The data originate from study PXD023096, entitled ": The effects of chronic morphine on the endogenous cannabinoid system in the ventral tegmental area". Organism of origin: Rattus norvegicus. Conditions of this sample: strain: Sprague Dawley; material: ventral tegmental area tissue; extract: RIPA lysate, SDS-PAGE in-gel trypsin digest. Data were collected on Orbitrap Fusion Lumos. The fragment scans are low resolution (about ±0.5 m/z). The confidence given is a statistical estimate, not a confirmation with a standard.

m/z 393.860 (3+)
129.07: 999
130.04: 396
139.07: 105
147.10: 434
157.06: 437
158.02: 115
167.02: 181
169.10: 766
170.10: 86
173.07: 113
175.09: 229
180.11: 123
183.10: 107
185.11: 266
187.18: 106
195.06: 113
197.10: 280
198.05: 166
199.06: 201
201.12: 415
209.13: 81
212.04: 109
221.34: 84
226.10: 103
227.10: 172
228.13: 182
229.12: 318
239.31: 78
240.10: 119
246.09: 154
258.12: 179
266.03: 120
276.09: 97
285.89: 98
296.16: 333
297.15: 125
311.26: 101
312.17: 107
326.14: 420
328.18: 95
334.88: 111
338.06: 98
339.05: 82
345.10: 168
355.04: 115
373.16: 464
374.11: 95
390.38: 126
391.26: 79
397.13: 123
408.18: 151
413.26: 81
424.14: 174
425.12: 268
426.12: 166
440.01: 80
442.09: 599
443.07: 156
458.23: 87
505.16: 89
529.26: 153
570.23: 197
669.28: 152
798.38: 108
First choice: SPVEVKS[Phospho]PEK
Assignment confidence: moderate, 80%
Next best: S[Phospho]PVEVKSPEK - very weak, 20%
From protein: Neurofilament heavy polypeptide (Nefh, P16884); Location: 756-765; Species: Rattus norvegicus
Fragment ions (best match): 147.10 -> y1; 276.09 -> y2; 373.16 -> y3; 334.88 -> y5 2+; 185.11 -> b2; 413.26 -> b4; 129.07 -> y1-H2O; 258.12 -> y2-H2O; 442.09 -> y4-H3PO4; 167.02 -> b2-H2O; 157.06 -> a2; 374.11 -> y3 M+1; 443.07 -> y4-H3PO4 M+1